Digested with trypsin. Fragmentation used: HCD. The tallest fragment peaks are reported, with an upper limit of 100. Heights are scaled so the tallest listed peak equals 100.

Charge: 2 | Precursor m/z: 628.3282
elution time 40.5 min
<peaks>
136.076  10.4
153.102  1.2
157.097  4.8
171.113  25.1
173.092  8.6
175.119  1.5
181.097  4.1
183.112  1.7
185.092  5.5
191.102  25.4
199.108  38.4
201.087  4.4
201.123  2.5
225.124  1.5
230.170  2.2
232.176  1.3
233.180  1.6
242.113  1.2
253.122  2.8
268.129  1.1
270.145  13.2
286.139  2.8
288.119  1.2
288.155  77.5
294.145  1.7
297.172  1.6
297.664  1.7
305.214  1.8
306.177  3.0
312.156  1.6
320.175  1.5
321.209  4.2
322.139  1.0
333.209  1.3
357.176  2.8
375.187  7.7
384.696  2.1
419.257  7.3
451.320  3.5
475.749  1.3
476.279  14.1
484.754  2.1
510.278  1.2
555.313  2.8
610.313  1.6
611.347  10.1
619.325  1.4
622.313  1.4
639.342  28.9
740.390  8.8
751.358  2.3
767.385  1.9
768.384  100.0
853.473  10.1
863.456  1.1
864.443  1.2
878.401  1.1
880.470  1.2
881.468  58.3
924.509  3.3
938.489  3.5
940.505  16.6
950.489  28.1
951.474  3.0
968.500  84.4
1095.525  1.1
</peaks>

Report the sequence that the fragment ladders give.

Charge 2+ and m/z 628.3282 put the neutral mass of the precursor at 1254.642 Da.

Starting from water plus a proton (19.018), the y series reads from the C-terminus:
y2 191.102: +172.084 = perhaps A + T (order unknown)
y3 288.155: +97.053 = P
y4 375.187: +87.032 = S
From: last y ion; to: whole peptide (MH+); difference: 880.46 = an unassigned stretch

From a start of one proton (1.007), the b ions read from the N-terminal end:
b1 419.257: +418.250 = N with the terminal +304.21
b2 476.279: +57.022 = G
b3 639.342: +163.063 = Y
b4 768.384: +129.042 = E
b5 881.468: +113.084 = L/I
b6 968.500: +87.032 = S
Final b -> MH+ less water: 269.14 = an unassigned stretch

From these steps alone: (tmtpro)-NGYELSP[gap 172.084]. Leu and Ile weigh the same, so both are written L.

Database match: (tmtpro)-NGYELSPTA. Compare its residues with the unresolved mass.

The gap of 172.084 is TA, calculated 172.085.
Total: 1254.642 Da calculated, 1254.642 Da from the precursor.

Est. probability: 0.99
Ion assignments: 191.102 y2+ | 288.155 y3+ | 375.187 y4+ | 419.257 b1+ | 476.279 b2+ | 639.342 b3+ | 768.384 b4+ | 881.468 b5+ | 968.500 b6+ | 173.092 y2-H2O+ | 270.145 y3-H2O+ | 357.176 y4-H2O+ | 622.313 b3-NH3+ | 751.358 b4-NH3+ | 863.456 b5-H2O+ | 864.443 b5-NH3+ | 950.489 b6-H2O+ | 951.474 b6-NH3+ | 611.347 a3+ | 740.390 a4+ | 853.473 a5+ | 940.505 a6+ | 619.325 prec-H2O++ | 157.097 int SP-CO | 171.113 int PT-CO | 181.097 int PT-H2O | 183.112 int LS-H2O | 185.092 int SP | 199.108 int PT | 201.123 int LS | 268.129 int SPT-H2O | 286.139 int SPT | 136.076 imm(Y) | 305.214 cleaved tag